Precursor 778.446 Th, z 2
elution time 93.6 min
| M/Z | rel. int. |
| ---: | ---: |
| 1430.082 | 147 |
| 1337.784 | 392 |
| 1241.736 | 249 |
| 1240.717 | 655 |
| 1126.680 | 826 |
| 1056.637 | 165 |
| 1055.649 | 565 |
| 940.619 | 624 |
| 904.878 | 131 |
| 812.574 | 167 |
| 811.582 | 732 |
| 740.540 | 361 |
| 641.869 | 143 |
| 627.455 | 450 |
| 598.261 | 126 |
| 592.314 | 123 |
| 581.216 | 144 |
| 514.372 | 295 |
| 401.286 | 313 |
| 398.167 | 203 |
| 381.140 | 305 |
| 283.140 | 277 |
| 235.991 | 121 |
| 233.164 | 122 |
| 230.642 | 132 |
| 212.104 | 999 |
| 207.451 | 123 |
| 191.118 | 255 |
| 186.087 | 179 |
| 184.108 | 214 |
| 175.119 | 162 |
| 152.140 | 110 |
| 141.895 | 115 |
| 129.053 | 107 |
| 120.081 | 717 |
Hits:
  FAPNADEALLLLLR: 99%
PTMs: none
Chemical formula: C72H118N18O20
Theoretical neutral mass: 1554.8770 Da
Bond coverage: 11 of 13
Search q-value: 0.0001
Residues the ladder does not order: F1-A2
Marked peaks: 175.119 y1 | 401.286 y3 | 514.372 y4 | 627.455 y5 | 740.540 y6 | 811.582 y7 | 940.619 y8 | 1055.649 y9 | 1126.680 y10 | 1240.717 y11 | 1337.784 y12 | 598.261 b6-H2O | 191.118 a2 | 184.108 PN-CO internal | 186.087 NA internal | 212.104 PN internal | 283.140 APN internal | 398.167 PNAD internal | 120.081 immonium F

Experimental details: The sample was digested using trypsin. Data were collected with HCD fragmentation on Q Exactive.